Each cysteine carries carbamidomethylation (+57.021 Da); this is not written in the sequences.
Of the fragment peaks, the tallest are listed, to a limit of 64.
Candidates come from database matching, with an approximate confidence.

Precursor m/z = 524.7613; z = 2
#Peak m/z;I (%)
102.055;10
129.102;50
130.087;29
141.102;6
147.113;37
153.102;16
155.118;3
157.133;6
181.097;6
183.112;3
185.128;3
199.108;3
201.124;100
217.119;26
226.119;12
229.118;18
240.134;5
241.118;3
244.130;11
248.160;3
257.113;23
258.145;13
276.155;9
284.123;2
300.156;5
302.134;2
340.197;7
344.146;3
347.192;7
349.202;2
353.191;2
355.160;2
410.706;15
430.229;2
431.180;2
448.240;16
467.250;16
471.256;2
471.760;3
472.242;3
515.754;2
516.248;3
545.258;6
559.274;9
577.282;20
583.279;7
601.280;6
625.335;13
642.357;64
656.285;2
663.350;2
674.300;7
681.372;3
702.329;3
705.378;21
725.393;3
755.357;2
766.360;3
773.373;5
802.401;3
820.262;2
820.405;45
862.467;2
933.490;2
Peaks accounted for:
a2	201.124
y1-H2O	129.102
y7	820.405
y1	147.113
y1-NH3	130.087
y6	705.378
y5	577.282
b2	229.118
y4	448.240
y8^2	467.250
y7^2	410.706
y2-H2O	258.145
internal DK	244.130
immonium E	102.055
y2	276.155
y5-H2O	559.274
y3	347.192
b5-H2O	583.279
b5	601.280
b7	773.373
y7-H2O	802.401
b3	344.146
precursor-NH3^2	516.248
b6	702.329
b4	472.242
y6^2	353.191
precursor-H2O^2	515.754
internal ETA-H2O	284.123
internal ETAE	431.180
y8	933.490
y4-H2O	430.229
b7-H2O	755.357
internal ETA	302.134
First choice: DLDKETAEK
Confidence in the match: secure
Modified residues: none | Calculated monoisotopic mass: 1047.5084 Da | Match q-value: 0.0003 | Measured neutral mass: 1047.508 Da | Order taken from the database: none

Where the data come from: Sample source (organism): Bacillus amyloliquefaciens. The sample: strain: Ba168 (CGMCC 6462); material: culture supernatant proteins; medium: inorganic nitrogen medium (glucose, ammonium sulfate); time: 72 h; extract: ammonium sulfate precipitate, tryptic digest. Digestion protease: trypsin. The data come from Q Exactive.